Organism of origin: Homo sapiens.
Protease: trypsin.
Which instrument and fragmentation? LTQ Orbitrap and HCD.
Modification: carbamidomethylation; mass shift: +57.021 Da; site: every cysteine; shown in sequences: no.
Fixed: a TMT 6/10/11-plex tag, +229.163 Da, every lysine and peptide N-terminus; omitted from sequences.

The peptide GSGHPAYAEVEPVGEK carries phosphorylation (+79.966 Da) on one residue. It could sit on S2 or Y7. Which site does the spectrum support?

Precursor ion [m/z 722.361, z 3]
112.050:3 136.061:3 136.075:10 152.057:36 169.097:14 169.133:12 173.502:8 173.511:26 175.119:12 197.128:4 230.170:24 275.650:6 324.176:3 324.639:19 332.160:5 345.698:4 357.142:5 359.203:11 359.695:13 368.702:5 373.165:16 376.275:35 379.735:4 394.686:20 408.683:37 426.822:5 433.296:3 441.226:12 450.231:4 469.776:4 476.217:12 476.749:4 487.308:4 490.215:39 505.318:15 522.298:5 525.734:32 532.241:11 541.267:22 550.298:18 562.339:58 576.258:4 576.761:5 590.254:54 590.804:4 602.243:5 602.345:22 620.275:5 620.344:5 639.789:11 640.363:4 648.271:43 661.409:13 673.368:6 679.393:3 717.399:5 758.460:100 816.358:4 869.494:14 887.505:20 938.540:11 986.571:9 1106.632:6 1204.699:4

S2 carries the modification: GS[+79.9663]GHPAYAEVEPVGEK. Placement on S2 fits b(4)++ at 324.639, b(6)++ at 408.683 and b(4) at 648.271; placement on Y7 does not.

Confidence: 99%
Fragment matches: 136.08 is Imm-Y, 169.10 is int(PA), 169.13 is int(PV-CO), 197.13 is int(PV), 230.17 is tag ion, 275.65 is b(4)-H3PO4++, 324.18 is b(5)-H3PO4++, 324.64 is b(4)++, 332.16 is int(PAY), 359.70 is b(6)-H3PO4++, 373.17 is b(5)++, 376.28 is y(1), 379.74 is y(5)++, 408.68 is b(6)++, 441.23 is b(7)-H3PO4++, 476.75 is b(8)-H3PO4++, 487.31 is y(2)-H2O, 490.22 is b(7)++, 505.32 is y(2), 525.73 is b(8)++, 532.24 is int(PAYAE), 541.27 is b(9)-H3PO4++, 550.30 is b(4)-H3PO4, 562.34 is y(3), 590.25 is b(9)++, 590.80 is b(10)-H3PO4++, 620.28 is a(4), 639.79 is b(10)++, 648.27 is b(4), 661.41 is y(4), 758.46 is y(5), 816.36 is b(6), 869.49 is y(6)-H2O, 887.51 is y(6), 986.57 is y(7)